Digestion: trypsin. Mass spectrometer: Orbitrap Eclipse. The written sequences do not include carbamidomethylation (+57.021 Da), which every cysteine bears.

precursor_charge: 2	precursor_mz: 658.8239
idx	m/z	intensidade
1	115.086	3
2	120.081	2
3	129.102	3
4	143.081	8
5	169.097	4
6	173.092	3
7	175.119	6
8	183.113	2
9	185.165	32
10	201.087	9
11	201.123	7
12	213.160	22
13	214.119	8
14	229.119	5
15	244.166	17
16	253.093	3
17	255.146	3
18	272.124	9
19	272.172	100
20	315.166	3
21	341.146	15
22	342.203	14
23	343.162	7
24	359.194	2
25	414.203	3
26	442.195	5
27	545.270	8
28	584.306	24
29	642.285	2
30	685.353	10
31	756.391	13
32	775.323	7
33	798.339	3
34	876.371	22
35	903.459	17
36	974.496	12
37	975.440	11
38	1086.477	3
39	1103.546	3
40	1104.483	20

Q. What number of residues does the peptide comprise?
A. The peptide has 13 residues.

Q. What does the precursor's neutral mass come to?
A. Evaluating 2 × (m/z − 1.00728) gives 1315.633 Da.

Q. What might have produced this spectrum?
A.
  AAAEAFATPQDPK, probability 90%

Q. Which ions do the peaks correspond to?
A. a2 115.086 | imm. F 120.081 | y1-H2O 129.102 | b2 143.081 | b3 214.119 | y2 244.166 | int. AAE 272.124 | a4 315.166 | int. PQD 341.146 | b4 343.162 | y3 359.194 | b5 414.203 | int. TPQD 442.195 | y5 584.306 | y6 685.353 | y7 756.391 | y8 903.459 | y9 974.496 | y10 1103.546
Apparently also in the isolation window: LVEVTDDGTDPR (2+), giving y1 175.119 | b2 213.160 | y2 272.172 | b3 342.203 | y5 545.270 | y7 775.323 | y8 876.371 | y9 975.440 | y10 1104.483